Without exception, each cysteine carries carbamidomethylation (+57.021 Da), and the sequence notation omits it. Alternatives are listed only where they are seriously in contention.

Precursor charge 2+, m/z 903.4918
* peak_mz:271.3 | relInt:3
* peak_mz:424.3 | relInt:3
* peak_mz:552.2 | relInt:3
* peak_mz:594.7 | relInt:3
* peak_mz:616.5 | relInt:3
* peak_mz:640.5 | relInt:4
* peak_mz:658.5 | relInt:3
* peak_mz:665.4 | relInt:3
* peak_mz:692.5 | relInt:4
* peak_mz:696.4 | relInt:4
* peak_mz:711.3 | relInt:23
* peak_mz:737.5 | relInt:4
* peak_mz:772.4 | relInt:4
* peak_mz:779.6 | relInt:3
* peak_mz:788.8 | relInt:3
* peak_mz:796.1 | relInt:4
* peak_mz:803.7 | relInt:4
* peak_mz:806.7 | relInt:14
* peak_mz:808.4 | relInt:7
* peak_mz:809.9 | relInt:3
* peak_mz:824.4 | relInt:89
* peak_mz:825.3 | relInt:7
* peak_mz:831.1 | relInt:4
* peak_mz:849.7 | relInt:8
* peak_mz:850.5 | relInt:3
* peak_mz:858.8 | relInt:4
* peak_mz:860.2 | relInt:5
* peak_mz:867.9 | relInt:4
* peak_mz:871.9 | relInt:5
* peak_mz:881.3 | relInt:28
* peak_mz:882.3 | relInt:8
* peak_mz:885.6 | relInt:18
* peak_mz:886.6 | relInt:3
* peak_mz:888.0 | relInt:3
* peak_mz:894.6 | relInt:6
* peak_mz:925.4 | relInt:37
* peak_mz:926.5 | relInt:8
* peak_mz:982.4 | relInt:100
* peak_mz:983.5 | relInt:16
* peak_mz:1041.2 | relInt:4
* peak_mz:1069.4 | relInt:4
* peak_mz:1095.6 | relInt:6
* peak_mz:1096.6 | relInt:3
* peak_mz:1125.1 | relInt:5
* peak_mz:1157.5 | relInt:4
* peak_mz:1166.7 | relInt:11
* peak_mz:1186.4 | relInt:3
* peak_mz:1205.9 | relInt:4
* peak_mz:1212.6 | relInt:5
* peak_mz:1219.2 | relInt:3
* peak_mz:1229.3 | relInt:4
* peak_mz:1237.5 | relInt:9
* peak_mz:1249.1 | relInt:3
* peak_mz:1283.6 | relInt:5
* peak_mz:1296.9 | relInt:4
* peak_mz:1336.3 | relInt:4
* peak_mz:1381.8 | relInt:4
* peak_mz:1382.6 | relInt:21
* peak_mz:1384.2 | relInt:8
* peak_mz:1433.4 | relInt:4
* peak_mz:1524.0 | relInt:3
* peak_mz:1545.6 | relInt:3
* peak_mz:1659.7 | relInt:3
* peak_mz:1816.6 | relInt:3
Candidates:
* GILEGVAALGPAYAVYNK: 0.99
Modifications: none
Chemical formula: C84H132N20O24
Theoretical neutral mass: 1804.9723 Da
Precursor error: -1.8 ppm
Backbone bonds with an ion: 10 of 17
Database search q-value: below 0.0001
Fragment assignments:
* peak_mz:271.3 | relInt:3 | ion:?
* peak_mz:424.3 | relInt:3 | ion:y3
* peak_mz:552.2 | relInt:3 | ion:?
* peak_mz:594.7 | relInt:3 | ion:?
* peak_mz:616.5 | relInt:3 | ion:?
* peak_mz:640.5 | relInt:4 | ion:b7
* peak_mz:658.5 | relInt:3 | ion:?
* peak_mz:665.4 | relInt:3 | ion:?
* peak_mz:692.5 | relInt:4 | ion:?
* peak_mz:696.4 | relInt:4 | ion:?
* peak_mz:711.3 | relInt:23 | ion:b8
* peak_mz:737.5 | relInt:4 | ion:?
* peak_mz:772.4 | relInt:4 | ion:?
* peak_mz:779.6 | relInt:3 | ion:?
* peak_mz:788.8 | relInt:3 | ion:?
* peak_mz:796.1 | relInt:4 | ion:?
* peak_mz:803.7 | relInt:4 | ion:?
* peak_mz:806.7 | relInt:14 | ion:?
* peak_mz:808.4 | relInt:7 | ion:?
* peak_mz:809.9 | relInt:3 | ion:?
* peak_mz:824.4 | relInt:89 | ion:b9
* peak_mz:825.3 | relInt:7 | ion:b9 isotope
* peak_mz:831.1 | relInt:4 | ion:?
* peak_mz:849.7 | relInt:8 | ion:?
* peak_mz:850.5 | relInt:3 | ion:?
* peak_mz:858.8 | relInt:4 | ion:?
* peak_mz:860.2 | relInt:5 | ion:?
* peak_mz:867.9 | relInt:4 | ion:?
* peak_mz:871.9 | relInt:5 | ion:?
* peak_mz:881.3 | relInt:28 | ion:b10
* peak_mz:882.3 | relInt:8 | ion:b10 isotope
* peak_mz:885.6 | relInt:18 | ion:?
* peak_mz:886.6 | relInt:3 | ion:?
* peak_mz:888.0 | relInt:3 | ion:?
* peak_mz:894.6 | relInt:6 | ion:precursor-H2O++
* peak_mz:925.4 | relInt:37 | ion:y8
* peak_mz:926.5 | relInt:8 | ion:y8 isotope
* peak_mz:982.4 | relInt:100 | ion:y9
* peak_mz:983.5 | relInt:16 | ion:y9 isotope
* peak_mz:1041.2 | relInt:4 | ion:?
* peak_mz:1069.4 | relInt:4 | ion:?
* peak_mz:1095.6 | relInt:6 | ion:y10
* peak_mz:1096.6 | relInt:3 | ion:y10 isotope
* peak_mz:1125.1 | relInt:5 | ion:?
* peak_mz:1157.5 | relInt:4 | ion:?
* peak_mz:1166.7 | relInt:11 | ion:y11
* peak_mz:1186.4 | relInt:3 | ion:?
* peak_mz:1205.9 | relInt:4 | ion:?
* peak_mz:1212.6 | relInt:5 | ion:b13
* peak_mz:1219.2 | relInt:3 | ion:?
* peak_mz:1229.3 | relInt:4 | ion:?
* peak_mz:1237.5 | relInt:9 | ion:y12
* peak_mz:1249.1 | relInt:3 | ion:?
* peak_mz:1283.6 | relInt:5 | ion:b14
* peak_mz:1296.9 | relInt:4 | ion:?
* peak_mz:1336.3 | relInt:4 | ion:?
* peak_mz:1381.8 | relInt:4 | ion:?
* peak_mz:1382.6 | relInt:21 | ion:b15
* peak_mz:1384.2 | relInt:8 | ion:?
* peak_mz:1433.4 | relInt:4 | ion:?
* peak_mz:1524.0 | relInt:3 | ion:?
* peak_mz:1545.6 | relInt:3 | ion:b16
* peak_mz:1659.7 | relInt:3 | ion:b17
* peak_mz:1816.6 | relInt:3 | ion:?

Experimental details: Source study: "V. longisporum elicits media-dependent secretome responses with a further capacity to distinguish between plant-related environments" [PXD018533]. The biological material was derived from Verticillium longisporum. The study compares the secreted proteins (exoproteome) of the vascular plant pathogen Verticillium longisporum grown in different media, including non-plant media, pectin-rich simulated xylem medium and xylem sap extracted from Brassica napus. Pre-grown mycelium was shifted into each medium for four days, and supernatant proteins were analysed by gel-based label-free LC-MS/MS. Experimental condition: strain: Vl43; material: culture supernatant (exoproteome); medium: simulated xylem medium; time: 4 days in test medium after 4 days pre-culture. Digest: trypsin. Acquisition: CID on LTQ Orbitrap Velos. MS2 resolution: low (0.5 m/z tolerance).